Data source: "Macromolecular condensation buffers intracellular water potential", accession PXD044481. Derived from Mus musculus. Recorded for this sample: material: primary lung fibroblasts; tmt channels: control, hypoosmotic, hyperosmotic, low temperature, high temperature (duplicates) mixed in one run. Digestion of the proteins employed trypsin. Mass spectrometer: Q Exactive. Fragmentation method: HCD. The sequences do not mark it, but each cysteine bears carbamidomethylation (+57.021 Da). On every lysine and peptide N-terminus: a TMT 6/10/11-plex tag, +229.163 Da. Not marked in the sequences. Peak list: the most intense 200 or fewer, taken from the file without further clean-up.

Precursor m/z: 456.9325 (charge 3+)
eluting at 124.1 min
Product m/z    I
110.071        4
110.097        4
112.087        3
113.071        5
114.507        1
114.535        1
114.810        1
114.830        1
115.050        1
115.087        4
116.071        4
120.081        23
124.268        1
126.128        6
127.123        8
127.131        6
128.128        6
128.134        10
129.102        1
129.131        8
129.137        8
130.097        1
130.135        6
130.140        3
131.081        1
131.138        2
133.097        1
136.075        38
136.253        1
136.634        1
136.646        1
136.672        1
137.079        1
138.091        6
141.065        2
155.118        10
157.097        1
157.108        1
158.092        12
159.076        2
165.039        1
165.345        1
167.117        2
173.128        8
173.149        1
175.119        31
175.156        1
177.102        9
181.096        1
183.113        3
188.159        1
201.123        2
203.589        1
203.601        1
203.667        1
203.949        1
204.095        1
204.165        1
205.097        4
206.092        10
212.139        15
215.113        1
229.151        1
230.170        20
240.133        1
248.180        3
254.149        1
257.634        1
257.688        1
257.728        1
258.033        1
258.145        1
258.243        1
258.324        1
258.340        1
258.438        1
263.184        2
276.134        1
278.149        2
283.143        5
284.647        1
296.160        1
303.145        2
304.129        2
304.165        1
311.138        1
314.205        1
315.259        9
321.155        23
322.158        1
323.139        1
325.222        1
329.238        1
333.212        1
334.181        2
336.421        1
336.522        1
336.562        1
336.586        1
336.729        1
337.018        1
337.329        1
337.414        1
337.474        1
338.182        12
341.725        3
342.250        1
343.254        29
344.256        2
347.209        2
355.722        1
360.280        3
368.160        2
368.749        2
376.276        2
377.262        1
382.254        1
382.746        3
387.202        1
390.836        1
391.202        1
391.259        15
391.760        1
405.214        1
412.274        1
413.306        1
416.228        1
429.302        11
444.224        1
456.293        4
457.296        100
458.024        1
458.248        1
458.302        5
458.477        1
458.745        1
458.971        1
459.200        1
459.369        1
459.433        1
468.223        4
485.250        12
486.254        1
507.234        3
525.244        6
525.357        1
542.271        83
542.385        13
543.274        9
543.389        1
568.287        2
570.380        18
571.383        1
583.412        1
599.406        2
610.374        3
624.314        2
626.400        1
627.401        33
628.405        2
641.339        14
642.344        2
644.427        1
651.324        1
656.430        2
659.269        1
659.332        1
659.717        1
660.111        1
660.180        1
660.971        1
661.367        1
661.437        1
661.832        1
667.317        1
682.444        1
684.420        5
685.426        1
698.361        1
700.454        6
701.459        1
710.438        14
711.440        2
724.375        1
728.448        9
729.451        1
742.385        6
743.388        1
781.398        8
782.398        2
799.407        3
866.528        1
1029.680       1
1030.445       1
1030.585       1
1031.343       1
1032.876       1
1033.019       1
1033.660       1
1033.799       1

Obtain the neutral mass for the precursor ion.
Neutral mass = 3 × (m/z − 1.00728) = 1367.776 Da.

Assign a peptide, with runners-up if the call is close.
LNLGTVGFYR
Match probability: 0.99

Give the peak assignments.
542.271: y4, 136.075: Y immonium, 627.401: b4, 175.119: y1, 343.254: b1, 321.155: y2-NH3, 120.081: F immonium, 230.170: cleaved tag, 570.380: b3, 710.438: b5-H2O, 641.339: y5, 542.385: a3, 485.250: y3, 338.182: y2, 158.092: y1-NH3, 429.302: a2, 128.134: tag reporter, 315.259: a1, 177.102: GF-CO internal, 728.448: b5, 543.274: y4 isotope, 127.123: tag reporter, 173.128: TV-CO internal, 129.131: tag reporter, 781.398: y7-H2O, 129.137: tag reporter, 742.385: y6, 126.128: tag reporter, 525.244: y4-NH3, 130.135: tag reporter, 128.128: tag reporter, 127.131: tag reporter, 700.454: a5, 283.143: FY-CO internal, 205.097: GF internal, 468.223: y3-NH3, 183.113: TV-H2O internal, 112.087: R-NH3 immonium, 799.407: y7, 130.140: tag reporter, 610.374: b4-NH3, 141.065: GT-H2O internal, 628.405: b4 isotope, 642.344: y5 isotope, 159.076: GT internal, 131.138: tag reporter, 201.123: TV internal, 599.406: a4, 368.160: GFY internal, 624.314: y5-NH3, 344.256: b1 isotope, 711.440: b5-H2O isotope, 782.398: y7-H2O isotope, 131.081: GT-CO internal, 571.383: b3 isotope, 311.138: FY internal, 157.097: VG internal, 157.108: y1-H2O, 304.165: VGF internal, 724.375: y6-H2O, 486.254: y3 isotope, 391.202: y7-H2O++, 240.133: GTV-H2O internal, 701.459: a5 isotope, 258.145: GTV internal, 129.102: VG-CO internal, 405.214: TVGF internal, 322.158: y2-NH3 isotope, 866.528: b7-H2O, 729.451: b5 isotope, 743.388: y6 isotope, 543.389: a3 isotope

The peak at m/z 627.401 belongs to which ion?
The signal at m/z 627.401 is annotated b4: the first 4 residues (LNLG), charge 1+.

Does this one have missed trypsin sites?
No site was missed.

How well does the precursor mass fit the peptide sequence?
The theoretical value, m/z 456.9328, yields a relative error of -0.6 ppm.

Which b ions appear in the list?
b1, b3, b4 and b5.